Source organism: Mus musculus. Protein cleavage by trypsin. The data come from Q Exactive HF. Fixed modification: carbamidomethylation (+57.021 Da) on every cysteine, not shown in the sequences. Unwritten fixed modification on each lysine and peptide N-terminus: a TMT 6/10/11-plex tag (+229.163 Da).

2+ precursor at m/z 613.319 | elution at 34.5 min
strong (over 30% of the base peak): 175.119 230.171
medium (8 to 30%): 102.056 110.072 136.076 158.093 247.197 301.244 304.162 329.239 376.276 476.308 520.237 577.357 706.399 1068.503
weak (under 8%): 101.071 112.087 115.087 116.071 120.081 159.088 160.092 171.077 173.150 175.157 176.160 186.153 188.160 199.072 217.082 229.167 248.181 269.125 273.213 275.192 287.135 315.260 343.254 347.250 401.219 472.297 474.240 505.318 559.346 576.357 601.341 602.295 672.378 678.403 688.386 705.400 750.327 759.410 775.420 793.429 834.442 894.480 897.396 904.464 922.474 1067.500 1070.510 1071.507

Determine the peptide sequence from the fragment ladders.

Converting the precursor at m/z 613.319 (2+) to neutral mass gives 1224.623 Da.

The y-ion series, read from the C-terminus, with a start of 19.018 (water plus a proton):
y1 175.119: +156.101 = R
y2 304.162: +129.043 = E
y4 520.237: +216.075 = possibly D + T, or E + S
y6 750.327: +230.090 = possibly E + T, or M + V
y7 897.396: +147.069 = F
Going from the last y ion to the whole peptide (MH+): 328.23 = V with the terminal +229.16

For the b series, read from the N-terminus and start from a proton (1.007):
b1 329.239: +328.232 = V with the terminal +229.16
b2 476.308: +147.069 = F
b3 577.357: +101.049 = T
b4 706.399: +129.042 = E
b5 793.429: +87.030 = S
b6 922.474: +129.045 = E
From the final b ion to the whole peptide (MH+ minus water): 285.15 = possibly E + R, or V + W

Peptide: VFTESEER | calculated mass: 1224.619 Da.

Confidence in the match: 99%
Marked peaks: 175.119 = y_1+; 304.162 = y_2+; 520.237 = y_4+; 750.327 = y_6+; 897.396 = y_7+; 329.239 = b_1+; 476.308 = b_2+; 577.357 = b_3+; 706.399 = b_4+; 793.429 = b_5+; 922.474 = b_6+; 158.093 = y_1-NH3+; 287.135 = y_2-NH3+; 559.346 = b_3-H2O+; 688.386 = b_4-H2O+; 775.420 = b_5-H2O+; 904.464 = b_6-H2O+; 301.244 = a_1+; 678.403 = a_4+; 894.480 = a_6+; 102.056 = imm(E); 112.087 = imm(R-NH3); 120.081 = imm(F); 230.171 = whole tag